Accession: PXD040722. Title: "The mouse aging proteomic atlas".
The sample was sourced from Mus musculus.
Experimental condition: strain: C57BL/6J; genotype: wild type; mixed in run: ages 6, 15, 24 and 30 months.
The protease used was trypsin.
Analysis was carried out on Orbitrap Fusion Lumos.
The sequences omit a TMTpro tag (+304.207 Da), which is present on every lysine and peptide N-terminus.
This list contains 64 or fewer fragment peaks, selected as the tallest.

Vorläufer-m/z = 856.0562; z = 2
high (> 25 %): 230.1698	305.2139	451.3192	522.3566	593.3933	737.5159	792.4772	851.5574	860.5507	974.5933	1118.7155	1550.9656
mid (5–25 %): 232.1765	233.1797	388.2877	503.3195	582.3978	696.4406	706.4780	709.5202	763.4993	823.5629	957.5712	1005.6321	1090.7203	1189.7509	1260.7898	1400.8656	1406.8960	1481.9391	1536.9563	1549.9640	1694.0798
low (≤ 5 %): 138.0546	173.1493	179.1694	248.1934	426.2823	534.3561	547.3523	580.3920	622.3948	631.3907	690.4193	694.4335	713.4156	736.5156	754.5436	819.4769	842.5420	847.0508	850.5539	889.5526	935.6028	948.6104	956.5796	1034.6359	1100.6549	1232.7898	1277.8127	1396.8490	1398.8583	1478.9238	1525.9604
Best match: KNPGIAAK - confident
Elemental formula: C59[13C]21H138N14[15N]6O19
Calculated monoisotopic mass: 1710.0974 Da
Error: +0.3 ppm
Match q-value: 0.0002
Protein match: PALM2-AKAP2 fusion protein (Pakap, O54931)
Organism: Mus musculus
Measured neutral mass: 1710.098 Da
Marked peaks: cleaved tag (305.21) | y1 (451.32) | b4++ (503.32) | y2 (522.36) | y3 (593.39) | y4 (706.48) | a1 (709.52) | b1 (737.52) | y5 (763.50) | a2 (823.56) | precursor-H2O++ (847.05) | b2 (851.56) | y6 (860.55) | b3 (948.61) | y7-NH3 (957.57) | y7 (974.59) | b4 (1005.63) | a5 (1090.72) | b5 (1118.72) | b6 (1189.75) | a7 (1232.79) | b7 (1260.79)